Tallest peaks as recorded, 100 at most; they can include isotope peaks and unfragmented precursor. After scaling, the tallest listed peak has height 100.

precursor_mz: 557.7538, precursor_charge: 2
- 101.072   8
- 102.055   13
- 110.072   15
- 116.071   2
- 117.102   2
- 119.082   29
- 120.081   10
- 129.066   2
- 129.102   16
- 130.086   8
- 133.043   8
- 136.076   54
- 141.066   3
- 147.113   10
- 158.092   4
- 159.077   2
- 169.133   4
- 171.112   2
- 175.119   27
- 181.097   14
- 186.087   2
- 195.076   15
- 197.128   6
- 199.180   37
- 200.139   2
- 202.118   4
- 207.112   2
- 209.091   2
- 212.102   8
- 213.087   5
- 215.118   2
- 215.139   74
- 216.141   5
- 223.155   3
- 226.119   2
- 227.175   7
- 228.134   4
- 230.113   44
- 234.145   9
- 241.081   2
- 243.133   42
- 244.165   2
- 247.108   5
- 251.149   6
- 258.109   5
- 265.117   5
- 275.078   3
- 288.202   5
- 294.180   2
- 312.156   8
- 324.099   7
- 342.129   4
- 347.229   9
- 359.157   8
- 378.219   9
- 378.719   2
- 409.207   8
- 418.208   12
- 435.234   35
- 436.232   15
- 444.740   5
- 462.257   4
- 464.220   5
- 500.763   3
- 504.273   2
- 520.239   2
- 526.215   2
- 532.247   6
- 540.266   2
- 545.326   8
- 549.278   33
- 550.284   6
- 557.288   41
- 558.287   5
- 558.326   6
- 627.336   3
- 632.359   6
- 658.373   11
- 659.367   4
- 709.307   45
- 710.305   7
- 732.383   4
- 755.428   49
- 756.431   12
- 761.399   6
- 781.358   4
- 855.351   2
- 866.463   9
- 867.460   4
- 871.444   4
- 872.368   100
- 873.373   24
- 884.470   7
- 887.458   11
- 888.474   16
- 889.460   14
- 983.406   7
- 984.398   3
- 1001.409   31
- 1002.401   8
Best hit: LEYC[Carbamidomethyl]NPYR - 99%
Mods: carbamidomethylation on C4; Theoretical neutral mass: 1113.4913 Da; Error: +1.5 ppm; Backbone bonds with an ion: 6 of 7; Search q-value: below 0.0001; Protein's organism: Homo sapiens; Observed mass: 1113.493 Da; Residues whose order the peaks leave open: P6-Y7
Fragment matches:
m/z 175.119: y(1)
m/z 435.234: y(3)
m/z 549.278: y(4)
m/z 709.307: y(5)
m/z 872.368: y(6)
m/z 1001.409: y(7)
m/z 243.133: b(2)
m/z 158.092: y(1)-NH3
m/z 418.208: y(3)-NH3
m/z 532.247: y(4)-NH3
m/z 855.351: y(6)-NH3
m/z 983.406: y(7)-H2O
m/z 215.139: a(2)
m/z 212.102: internal NP
m/z 324.099: internal YC[Carbamidomethyl]
m/z 102.055: E immonium
m/z 133.043: C(cam) immonium
m/z 136.076: Y immonium
m/z 216.141: a(2) 13C
m/z 550.284: y(4) 13C
m/z 710.305: y(5) 13C
m/z 873.373: y(6) 13C

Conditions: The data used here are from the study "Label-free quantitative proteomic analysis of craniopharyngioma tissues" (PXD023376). Organism: Homo sapiens. The sample: material: tumor tissue; clinical group: adamantinomatous craniopharyngioma. Digest: trypsin. The fragmentation method was HCD, and the measurements were made on Q Exactive Plus.